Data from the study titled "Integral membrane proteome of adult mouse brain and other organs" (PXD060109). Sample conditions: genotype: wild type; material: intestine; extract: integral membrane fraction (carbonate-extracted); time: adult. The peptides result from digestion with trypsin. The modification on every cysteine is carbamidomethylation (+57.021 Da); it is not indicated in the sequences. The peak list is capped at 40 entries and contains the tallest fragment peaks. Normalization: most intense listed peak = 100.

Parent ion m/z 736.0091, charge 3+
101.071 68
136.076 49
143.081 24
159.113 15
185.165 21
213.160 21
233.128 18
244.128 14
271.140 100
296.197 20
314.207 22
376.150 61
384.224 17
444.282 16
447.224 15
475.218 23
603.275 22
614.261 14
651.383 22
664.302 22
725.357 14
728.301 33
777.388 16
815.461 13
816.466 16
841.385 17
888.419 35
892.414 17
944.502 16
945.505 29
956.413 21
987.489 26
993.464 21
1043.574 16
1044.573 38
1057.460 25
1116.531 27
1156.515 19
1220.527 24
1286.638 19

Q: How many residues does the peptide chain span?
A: 18 residues long.

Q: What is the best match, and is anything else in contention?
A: AAQIPYDVQYTDINYM[Oxidation]ER (99%)

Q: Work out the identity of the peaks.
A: immonium Q 101.071; immonium Y 136.076; b2 143.081; b3 271.140; int. PYD 376.150; b4 384.224; int. PYDV 475.218; int. PYDVQ 603.275; y4 614.261; y5-CH4SO 664.302; y5 728.301; y6-CH4SO 777.388; y6 841.385; y7-CH4SO 892.414; y7 956.413; y8-CH4SO 993.464; y8 1057.460; y9 1220.527
Probably mixed in: VLTIVEASVNPISK (2+), giving b2 213.160; b3 314.207; y4 444.282; y8 815.461; y9 944.502; y10 1043.574